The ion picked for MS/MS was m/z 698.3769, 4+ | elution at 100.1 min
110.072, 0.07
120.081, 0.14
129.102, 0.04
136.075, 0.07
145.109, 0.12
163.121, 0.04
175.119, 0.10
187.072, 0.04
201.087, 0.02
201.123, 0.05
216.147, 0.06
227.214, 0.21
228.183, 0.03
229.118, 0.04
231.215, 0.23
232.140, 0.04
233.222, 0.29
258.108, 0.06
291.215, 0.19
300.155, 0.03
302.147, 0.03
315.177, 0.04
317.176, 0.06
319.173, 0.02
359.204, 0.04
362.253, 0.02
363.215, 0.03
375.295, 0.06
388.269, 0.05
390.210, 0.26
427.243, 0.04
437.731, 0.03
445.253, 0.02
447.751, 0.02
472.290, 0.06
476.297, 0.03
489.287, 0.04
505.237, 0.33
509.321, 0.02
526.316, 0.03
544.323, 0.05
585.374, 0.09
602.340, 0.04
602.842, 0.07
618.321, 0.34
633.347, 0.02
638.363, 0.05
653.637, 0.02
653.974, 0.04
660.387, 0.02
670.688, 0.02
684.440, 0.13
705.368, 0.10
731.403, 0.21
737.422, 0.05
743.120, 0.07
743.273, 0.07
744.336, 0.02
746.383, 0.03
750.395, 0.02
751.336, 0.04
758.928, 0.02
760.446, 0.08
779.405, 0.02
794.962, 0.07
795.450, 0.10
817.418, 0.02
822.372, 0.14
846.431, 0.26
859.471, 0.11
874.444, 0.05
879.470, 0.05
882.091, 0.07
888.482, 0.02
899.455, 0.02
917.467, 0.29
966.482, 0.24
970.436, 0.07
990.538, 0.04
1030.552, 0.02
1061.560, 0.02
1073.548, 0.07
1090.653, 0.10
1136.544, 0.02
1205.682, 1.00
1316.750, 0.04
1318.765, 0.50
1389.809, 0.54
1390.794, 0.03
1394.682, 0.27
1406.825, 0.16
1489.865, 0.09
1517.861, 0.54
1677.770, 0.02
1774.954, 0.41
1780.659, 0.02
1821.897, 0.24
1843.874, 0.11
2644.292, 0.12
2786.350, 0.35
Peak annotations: 175.119 y1, 232.140 y2, 319.173 y3, 390.210 y4, 505.237 y5, 618.321 y6, 731.403 y7, 846.431 y8, 917.467 y9, 1073.548 y11, 216.147 b1, 363.215 b2, 476.297 b3, 705.368 b5, 489.287 b6^2+, 1090.653 b7, 1205.682 b8, 1318.765 b9, 1389.809 b10, 1517.861 b11, 859.471 b13^2+, 1774.954 b14, 1030.552 b17^2+, 302.147 y3-NH3, 899.455 y9-H2O, 879.470 b14-NH3^2+, 1489.865 a11, 187.072 internal EG, 201.087 internal AE, 201.123 internal LD-CO, 229.118 internal LD, 258.108 internal AEG, 300.155 internal DLA, 120.081 imm. F, 145.109 whole tag
Proposed sequence: (itraq4)-AFLNDK(itraq4)LDLAQAEGVADLIDASGR, 0.99
Modified residues: an iTRAQ 4-plex tag on the N-terminus and an iTRAQ 4-plex tag on K6
Elemental formula: C116[13C]6H200N32[15N]2O40
Theoretical neutral mass: 2789.4803 Da
Precursor mass error: -0.6 ppm
Cleavages seen: 21 of 23
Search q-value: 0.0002
Species: Neisseria gonorrhoeae
Precursor neutral mass: 2789.478 Da
Order taken from the database: N4-D5, A12-E13

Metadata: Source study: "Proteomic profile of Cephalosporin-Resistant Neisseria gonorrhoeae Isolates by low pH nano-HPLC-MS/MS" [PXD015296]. Sample: Neisseria gonorrhoeae. Recorded for this sample: material: cells; medium: GC agar; time: 20 h growth; extract: whole-cell lysate, tryptic peptides; itraq channels: reference strain ATCC 49226 (114) and three cephalosporin-resistant clinical isolates (115, 116, 117). Enzyme used for proteolysis: trypsin. Analysis was carried out on Q Exactive.